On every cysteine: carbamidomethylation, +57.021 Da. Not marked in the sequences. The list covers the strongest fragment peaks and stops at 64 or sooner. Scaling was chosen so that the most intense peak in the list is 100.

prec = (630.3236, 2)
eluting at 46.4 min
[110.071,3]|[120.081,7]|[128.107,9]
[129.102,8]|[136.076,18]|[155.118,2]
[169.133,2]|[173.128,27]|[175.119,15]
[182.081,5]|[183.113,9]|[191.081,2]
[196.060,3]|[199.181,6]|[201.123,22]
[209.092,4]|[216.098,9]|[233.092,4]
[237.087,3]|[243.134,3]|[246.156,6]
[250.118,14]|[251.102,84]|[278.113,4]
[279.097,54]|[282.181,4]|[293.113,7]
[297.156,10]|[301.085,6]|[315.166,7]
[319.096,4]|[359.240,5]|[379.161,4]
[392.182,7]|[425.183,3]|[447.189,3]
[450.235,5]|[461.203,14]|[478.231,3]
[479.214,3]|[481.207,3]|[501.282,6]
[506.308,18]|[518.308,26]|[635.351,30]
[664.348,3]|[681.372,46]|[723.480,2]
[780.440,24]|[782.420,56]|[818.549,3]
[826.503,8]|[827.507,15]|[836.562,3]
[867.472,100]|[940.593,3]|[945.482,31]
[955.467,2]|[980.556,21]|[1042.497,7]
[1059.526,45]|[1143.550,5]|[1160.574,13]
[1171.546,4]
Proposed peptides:
1. VTNYFEFIAR (confident)
Mods: none; Molecular formula: C60H86N14O16; Precursor error: -1.6 ppm; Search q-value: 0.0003
Annotation: 175.119 y1; 246.156 y2; 359.240 y3; 506.308 y4; 635.351 y5; 782.420 y6; 945.482 y7; 1059.526 y8; 1160.574 y9; 201.123 b2; 315.166 b3; 478.231 b4; 1042.497 y8-NH3; 1143.550 y9-NH3; 183.113 b2-H2O; 297.156 b3-H2O; 461.203 b4-NH3; 173.128 a2; 450.235 a4; 379.161 internal-TNY; 425.183 internal-NYF; 120.081 imm F; 136.076 imm Y

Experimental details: enzyme=trypsin. Instrument: Orbitrap Exploris 480 (fragmentation by HCD).